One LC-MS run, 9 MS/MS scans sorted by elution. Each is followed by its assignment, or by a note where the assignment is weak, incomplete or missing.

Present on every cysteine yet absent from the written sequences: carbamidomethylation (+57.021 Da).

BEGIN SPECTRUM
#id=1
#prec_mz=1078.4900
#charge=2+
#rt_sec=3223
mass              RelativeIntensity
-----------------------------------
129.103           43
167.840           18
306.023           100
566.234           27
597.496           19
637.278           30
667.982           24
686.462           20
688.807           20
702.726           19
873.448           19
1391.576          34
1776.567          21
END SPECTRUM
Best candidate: YSTN[+0.9840]GKITFDDYIACCVK (about even, 55%)
Marked peaks:
129.103	y_1-H2O
566.234	y_4
637.278	y_5
1391.576	y_11

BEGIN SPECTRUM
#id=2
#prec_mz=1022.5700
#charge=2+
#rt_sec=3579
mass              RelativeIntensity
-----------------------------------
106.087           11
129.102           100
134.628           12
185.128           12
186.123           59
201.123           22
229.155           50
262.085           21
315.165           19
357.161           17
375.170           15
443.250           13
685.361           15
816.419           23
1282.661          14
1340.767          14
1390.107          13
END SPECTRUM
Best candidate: CTLAEKLGGSAVISLEGKPL with an M+1 precursor (highly likely, 90%)
Modifications: only the fixed ones | Residues the ladder does not order: C1-T2, A4-K6, G8-K18, P19-L20
Marked peaks:
229.155	y_2
262.085	b_2
315.165	EGK internal
357.161	b_3-H2O
375.170	b_3
443.250	ISLE internal
685.361	b_14-H2O++
816.419	b_7
1282.661	b_13-H2O
1340.767	y_14

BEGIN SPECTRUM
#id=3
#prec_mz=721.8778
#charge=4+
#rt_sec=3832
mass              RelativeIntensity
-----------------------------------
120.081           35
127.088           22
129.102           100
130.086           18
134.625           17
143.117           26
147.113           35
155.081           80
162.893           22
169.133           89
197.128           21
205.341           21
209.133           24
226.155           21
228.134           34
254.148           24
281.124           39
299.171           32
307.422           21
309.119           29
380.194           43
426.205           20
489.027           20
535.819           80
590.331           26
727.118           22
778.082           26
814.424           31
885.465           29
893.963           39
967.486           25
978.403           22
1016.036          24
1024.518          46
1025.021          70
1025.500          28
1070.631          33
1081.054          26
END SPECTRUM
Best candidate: GDGPVQGIINFEQKESN[+0.9840]GPVKVWGSIK (highly likely, 85%)
Modifications: deamidation on N17 | Residues the ladder does not order: G1-V5, Q6-I8, E12-N17, G18-V22, W23-I26
Marked peaks:
120.081	immonium F
129.102	y_1-H2O
130.086	y_1-NH3
147.113	y_1
254.148	GPV internal
299.171	QGI internal
309.119	b_4-H2O
426.205	b_5
535.819	y_10++
590.331	y_5
885.465	y_16-NH3++
893.963	y_16++
967.486	y_17++
1024.518	y_18++
1025.021	y_18++ isotope
1025.500	b_20-H2O++
1070.631	y_10
1081.054	y_19++

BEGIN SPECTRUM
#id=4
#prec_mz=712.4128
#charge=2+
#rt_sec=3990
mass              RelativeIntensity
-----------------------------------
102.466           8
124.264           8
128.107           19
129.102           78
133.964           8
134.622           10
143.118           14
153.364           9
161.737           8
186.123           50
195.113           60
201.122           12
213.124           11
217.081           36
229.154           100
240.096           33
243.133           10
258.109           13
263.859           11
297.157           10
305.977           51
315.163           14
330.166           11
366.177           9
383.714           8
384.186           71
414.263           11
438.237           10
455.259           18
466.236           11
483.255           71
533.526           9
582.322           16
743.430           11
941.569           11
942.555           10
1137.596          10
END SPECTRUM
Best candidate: [+42.0106]-LGGNVVVSLEGKPL (highly likely, 85%)
Modifications: acetylation on the N-terminus | Residues the ladder does not order: L1-G2, G3-N4, S8-E10, G11-K12, P13-L14
Marked peaks:
128.107	a_1
186.123	GK internal
195.113	b_2-H2O
201.122	SL internal
213.124	b_2
229.154	y_2
243.133	LE internal
330.166	SLE internal
366.177	b_4-H2O
384.186	b_4
414.263	y_4
455.259	a_5
466.236	b_5-NH3
483.255	b_5
582.322	b_6
743.430	y_7
941.569	y_9

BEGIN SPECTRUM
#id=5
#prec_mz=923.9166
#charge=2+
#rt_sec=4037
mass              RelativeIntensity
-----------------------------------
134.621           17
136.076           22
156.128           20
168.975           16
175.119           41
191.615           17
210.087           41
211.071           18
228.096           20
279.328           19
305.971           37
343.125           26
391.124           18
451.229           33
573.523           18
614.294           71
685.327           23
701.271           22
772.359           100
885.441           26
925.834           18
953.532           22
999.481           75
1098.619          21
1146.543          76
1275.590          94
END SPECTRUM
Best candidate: [+42.0106]-ANDTQEFNLSAYFER (more likely than not, 75%)
Marked peaks:
136.076	immonium Y
175.119	y_1
210.087	b_2-H2O
211.071	b_2-NH3
228.096	b_2
343.125	b_3
451.229	y_3
614.294	y_4
685.327	y_5
701.271	b_6
772.359	y_6
885.441	y_7
999.481	y_8
1146.543	y_9
1275.590	y_10

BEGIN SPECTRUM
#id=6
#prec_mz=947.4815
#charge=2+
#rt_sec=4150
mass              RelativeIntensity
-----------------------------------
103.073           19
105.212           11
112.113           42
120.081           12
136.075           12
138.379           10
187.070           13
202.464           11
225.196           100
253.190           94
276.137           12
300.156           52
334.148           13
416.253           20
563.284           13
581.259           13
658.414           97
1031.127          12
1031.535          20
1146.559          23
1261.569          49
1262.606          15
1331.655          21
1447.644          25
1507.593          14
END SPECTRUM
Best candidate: [+26.0157]-ILYM[+15.9949]TDEVNDPSLTIK (about even, 40%)
Marked peaks:
112.113	a_1
136.075	immonium Y
225.196	a_2
253.190	b_2
416.253	b_3
563.284	b_4
658.414	y_6
1331.655	y_12

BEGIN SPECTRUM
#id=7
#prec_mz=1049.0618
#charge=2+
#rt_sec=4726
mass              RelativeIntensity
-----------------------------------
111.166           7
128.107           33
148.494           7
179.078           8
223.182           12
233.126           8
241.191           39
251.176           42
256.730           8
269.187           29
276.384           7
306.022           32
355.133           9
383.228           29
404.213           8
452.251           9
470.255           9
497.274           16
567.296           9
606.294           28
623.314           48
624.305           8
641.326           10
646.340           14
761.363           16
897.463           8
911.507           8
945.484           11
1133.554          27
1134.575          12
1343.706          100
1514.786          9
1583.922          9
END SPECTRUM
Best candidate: [+42.0106]-ILNNSGLPITSAIDLEDAAK (highly likely, 90%)
Modifications: acetylation on the N-terminus | Residues the ladder does not order: I1-L2, S5-G6, P8-I9, T10-S11, A12-I13, L15-E16, D17-K20
Marked peaks:
128.107	a_1
241.191	a_2
251.176	b_2-H2O
269.187	b_2
383.228	b_3
404.213	y_4
497.274	b_4
567.296	y_11++
623.314	b_6-H2O
624.305	b_6-NH3
641.326	b_6
646.340	y_6
761.363	y_7
945.484	y_9
1133.554	y_11
1343.706	y_13

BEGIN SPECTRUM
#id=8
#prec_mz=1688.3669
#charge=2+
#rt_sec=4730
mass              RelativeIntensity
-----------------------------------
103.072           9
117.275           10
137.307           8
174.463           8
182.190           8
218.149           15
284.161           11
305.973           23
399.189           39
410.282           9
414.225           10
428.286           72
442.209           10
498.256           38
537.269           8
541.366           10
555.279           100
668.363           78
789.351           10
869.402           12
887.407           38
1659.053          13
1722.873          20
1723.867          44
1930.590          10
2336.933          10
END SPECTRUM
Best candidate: [+42.0106]-IQDVGLVPMGGVMSGAVPAAAAQEAVEEDIPIAK (about even, 40%)
Marked peaks:
218.149	y_2
284.161	b_2
399.189	b_3
428.286	y_4
442.209	PMGGV internal
498.256	b_4
537.269	b_5-H2O
541.366	y_5
555.279	b_5
668.363	b_6
1722.873	y_17

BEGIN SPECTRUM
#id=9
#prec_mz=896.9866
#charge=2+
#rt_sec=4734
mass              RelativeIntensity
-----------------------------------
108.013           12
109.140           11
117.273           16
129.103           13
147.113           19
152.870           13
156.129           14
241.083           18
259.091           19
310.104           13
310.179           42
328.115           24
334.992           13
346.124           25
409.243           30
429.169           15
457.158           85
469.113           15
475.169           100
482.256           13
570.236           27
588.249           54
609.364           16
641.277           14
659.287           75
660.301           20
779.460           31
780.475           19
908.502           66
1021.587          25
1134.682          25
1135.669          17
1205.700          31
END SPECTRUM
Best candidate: [+42.0106]-TDSEIALLEGLTVVYK (highly likely, 90%)
Modifications: acetylation on the N-terminus | Residues the ladder does not order: T1-D2, G10-L11, T12-V13
Marked peaks:
129.103	y_1-H2O
147.113	y_1
241.083	b_2-H2O
259.091	b_2
310.179	y_2
328.115	b_3-H2O
346.124	b_3
409.243	y_3
457.158	b_4-H2O
475.169	b_4
570.236	b_5-H2O
588.249	b_5
609.364	y_5
641.277	b_6-H2O
659.287	b_6
779.460	y_7
908.502	y_8
1021.587	y_9
1134.682	y_10
1205.700	y_11

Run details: Species of origin: Homo sapiens. The study asks whether proteolytic degradation of podocyte cytoskeletal proteins in kidneys donated after brain death relates to post-transplant graft dysfunction. Pooled donor kidney biopsies from suboptimal and good outcome groups were separated by SDS-PAGE, and gel lanes were cut into slices for protein topography and migration analysis (PROTOMAP). Each pool was run in two aliquot lanes. Conditions of this sample: run type: fraction series; material: kidney cortex biopsy, pooled; fraction: gel slice 21. Protein cleavage by trypsin. Instrument for these spectra: Q Exactive HF.